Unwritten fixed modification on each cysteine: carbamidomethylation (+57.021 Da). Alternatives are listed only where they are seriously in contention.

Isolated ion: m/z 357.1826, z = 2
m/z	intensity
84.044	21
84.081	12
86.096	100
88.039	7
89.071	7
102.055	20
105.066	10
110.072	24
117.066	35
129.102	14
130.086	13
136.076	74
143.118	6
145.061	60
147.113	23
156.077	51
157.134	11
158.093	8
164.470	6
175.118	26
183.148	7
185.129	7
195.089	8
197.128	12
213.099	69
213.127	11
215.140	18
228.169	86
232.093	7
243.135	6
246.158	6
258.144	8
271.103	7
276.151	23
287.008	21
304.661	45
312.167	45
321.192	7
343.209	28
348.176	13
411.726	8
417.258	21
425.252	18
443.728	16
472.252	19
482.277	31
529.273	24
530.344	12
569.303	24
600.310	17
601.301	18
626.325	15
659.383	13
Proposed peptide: SGSGLVGH
ID confidence: 99%
Modified residues: none
Molecular formula: C29H48N10O11
Theoretical neutral mass: 712.3504 Da
Precursor error: +0.3 ppm
Matched intensity: 50%
Bond coverage: 7 of 7
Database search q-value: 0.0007
Specificity: one end was not made by the enzyme
Peak assignments:
86.10: imm L/I
110.07: imm H
117.07: a2
145.06: b2
156.08: y1
195.09: y2-H2O
213.10: y2
213.13: y4²⁺
232.09: b3
258.14: int. SGL
271.10: b4-H2O
276.15: y6-H2O²⁺
304.66: y7-H2O²⁺
312.17: y3
348.18: p-H2O²⁺
425.25: y4
482.28: y5
569.30: y6
626.33: y7

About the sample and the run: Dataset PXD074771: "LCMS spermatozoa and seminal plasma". Taxon: Equus caballus. Experimental condition: material: spermatozoa (semen pellet). The digesting enzyme was trypsin. Spectra from Q Exactive HF, fragmentation method HCD.